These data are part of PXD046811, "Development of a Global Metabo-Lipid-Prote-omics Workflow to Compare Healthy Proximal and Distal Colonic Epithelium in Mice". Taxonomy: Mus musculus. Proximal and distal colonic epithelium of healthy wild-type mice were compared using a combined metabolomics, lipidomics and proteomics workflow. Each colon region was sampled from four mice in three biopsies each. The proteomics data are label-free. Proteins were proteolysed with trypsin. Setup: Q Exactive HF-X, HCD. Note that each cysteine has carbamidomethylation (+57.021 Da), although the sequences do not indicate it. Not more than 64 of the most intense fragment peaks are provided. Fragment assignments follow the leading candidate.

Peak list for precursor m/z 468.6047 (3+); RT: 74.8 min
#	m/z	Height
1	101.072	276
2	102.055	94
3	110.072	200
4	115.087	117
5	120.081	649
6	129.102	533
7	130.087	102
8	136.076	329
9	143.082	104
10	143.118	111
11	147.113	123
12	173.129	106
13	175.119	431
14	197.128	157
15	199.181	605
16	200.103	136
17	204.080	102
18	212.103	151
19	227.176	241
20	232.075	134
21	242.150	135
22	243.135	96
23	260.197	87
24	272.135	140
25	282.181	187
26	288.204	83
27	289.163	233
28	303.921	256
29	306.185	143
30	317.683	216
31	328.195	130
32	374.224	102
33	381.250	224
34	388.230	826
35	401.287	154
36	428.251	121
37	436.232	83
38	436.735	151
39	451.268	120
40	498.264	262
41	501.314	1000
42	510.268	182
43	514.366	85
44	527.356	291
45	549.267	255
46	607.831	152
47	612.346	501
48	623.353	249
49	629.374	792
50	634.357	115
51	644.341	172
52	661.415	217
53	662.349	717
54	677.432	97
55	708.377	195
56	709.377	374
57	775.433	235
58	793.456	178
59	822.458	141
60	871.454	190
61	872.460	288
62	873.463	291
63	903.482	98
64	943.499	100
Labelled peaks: 175.12 [y(1) +R] | 289.16 [y(2) +N] | 388.23 [y(3) +V] | 501.31 [y(4) +I] | 629.37 [y(5) +Q] | 549.27 [b(5)] | 662.35 [b(6) +I] | 775.43 [b(7) +L] | 903.48 [b(8) +Q] | 272.14 [y(2)-17] | 612.35 [y(5)-17] | 644.34 [b(6)-18] | 634.36 [a(6)] | 428.25 [internal KGEI] | 101.07 [imm(Q)] | 102.06 [imm(E)] | 120.08 [imm(F)]
Likeliest peptide: FSKGEILQIVNR (prob. 0.99)
PTMs: none
Chemical formula: C63H106N18O18
Theoretical neutral mass: 1402.7932 Da
Error: -0.7 ppm
Source protein: Protein PALS2 (Pals2, Q9JLB0)
Order not shown by the fragments: F1-E5